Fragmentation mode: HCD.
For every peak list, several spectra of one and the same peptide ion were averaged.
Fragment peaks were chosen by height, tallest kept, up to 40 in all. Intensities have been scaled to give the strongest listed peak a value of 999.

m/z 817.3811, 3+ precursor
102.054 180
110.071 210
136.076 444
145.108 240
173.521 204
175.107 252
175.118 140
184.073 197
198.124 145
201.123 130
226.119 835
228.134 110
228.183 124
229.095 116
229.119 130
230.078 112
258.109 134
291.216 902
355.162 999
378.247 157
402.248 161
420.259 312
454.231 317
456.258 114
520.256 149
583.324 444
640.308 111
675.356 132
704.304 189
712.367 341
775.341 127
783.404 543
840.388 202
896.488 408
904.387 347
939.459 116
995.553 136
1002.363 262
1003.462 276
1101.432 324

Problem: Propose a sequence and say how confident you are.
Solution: (itraq4)-M(ox)LDS(ph)DAEVPQEVLAEYEK(itraq4) 99%

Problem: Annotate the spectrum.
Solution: [(102.05, "imm(E)"), (136.08, "imm(Y)"), (145.11, "intact tag"), (198.12, "int(PQ-28)"), (201.12, "int(LD-28)"), (226.12, "int(PQ)"), (229.12, "int(LD)"), (258.11, "int(QE)"), (291.22, "y1"), (355.16, "int(PQE)"), (402.25, "y2-18"), (420.26, "y2"), (454.23, "int(EVPQ)"), (456.26, "b3-64"), (520.26, "b3"), (583.32, "y3"), (675.36, "y10^2+"), (704.30, "b5-98"), (712.37, "y4"), (775.34, "b6-98"), (783.40, "y5"), (896.49, "y6"), (904.39, "b7-98"), (995.55, "y7"), (1002.36, "b7"), (1003.46, "b8-98"), (1101.43, "b8")]

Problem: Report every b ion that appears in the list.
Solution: b3, b7 and b8.